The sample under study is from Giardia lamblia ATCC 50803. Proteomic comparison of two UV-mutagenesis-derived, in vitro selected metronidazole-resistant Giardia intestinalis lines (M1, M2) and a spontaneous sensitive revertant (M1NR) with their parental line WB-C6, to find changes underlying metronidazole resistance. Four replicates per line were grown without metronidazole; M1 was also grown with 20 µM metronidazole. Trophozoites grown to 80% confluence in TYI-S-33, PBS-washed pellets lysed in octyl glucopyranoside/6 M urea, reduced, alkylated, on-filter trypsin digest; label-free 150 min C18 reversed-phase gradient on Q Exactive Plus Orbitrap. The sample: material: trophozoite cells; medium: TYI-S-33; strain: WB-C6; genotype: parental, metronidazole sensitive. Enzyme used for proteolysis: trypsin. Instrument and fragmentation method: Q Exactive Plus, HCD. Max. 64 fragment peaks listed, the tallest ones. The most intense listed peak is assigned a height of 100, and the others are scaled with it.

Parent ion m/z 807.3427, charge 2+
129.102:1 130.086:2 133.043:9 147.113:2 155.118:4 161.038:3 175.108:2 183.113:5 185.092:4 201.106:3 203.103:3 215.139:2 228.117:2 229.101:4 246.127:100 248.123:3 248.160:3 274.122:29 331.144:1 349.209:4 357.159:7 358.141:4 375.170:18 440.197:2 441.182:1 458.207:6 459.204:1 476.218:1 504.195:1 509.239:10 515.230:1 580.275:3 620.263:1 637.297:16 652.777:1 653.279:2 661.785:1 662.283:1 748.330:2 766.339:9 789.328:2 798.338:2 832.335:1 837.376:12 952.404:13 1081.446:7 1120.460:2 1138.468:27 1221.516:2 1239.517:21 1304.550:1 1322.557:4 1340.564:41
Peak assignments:
m/z 147.113: y1 +K
m/z 248.160: y2 +T
m/z 349.209: y3 +T
m/z 509.239: y4 +C[+57.0215]
m/z 580.275: y5 +A
m/z 637.297: y6 +G
m/z 766.339: y7 +E
m/z 837.376: y8 +A
m/z 952.404: y9 +D
m/z 1081.446: y10 +E
m/z 1138.468: y11 +G
m/z 1239.517: y12 +T
m/z 620.263: y12^2
m/z 1340.564: y13 +T
m/z 274.122: b2 +C[+57.0215]I
m/z 375.170: b3 +T
m/z 476.218: b4 +T
m/z 662.283: b6 +GE
m/z 129.102: y1-H2O
m/z 130.086: y1-NH3
m/z 748.330: y7-H2O
m/z 1120.460: y11-H2O
m/z 1221.516: y12-H2O
m/z 1322.557: y13-H2O
m/z 661.785: y13-H2O^2
m/z 357.159: b3-H2O
m/z 458.207: b4-H2O
m/z 515.230: b5-H2O
m/z 133.043: a1
m/z 246.127: a2
m/z 798.338: prec-H2O^2
m/z 175.108: internal TT-CO
m/z 185.092: internal TT-H2O
m/z 203.103: internal TT
m/z 215.139: internal IT
Candidates: {"C[+57.0215]ITTGEDAEGAC[+57.0215]TTK": "almost certain"}
Mods: carbamidomethylation on C1 and carbamidomethylation on C12; Precursor error: -0.0 ppm; Explained intensity: 90%; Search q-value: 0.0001; Observed mass: 1612.671 Da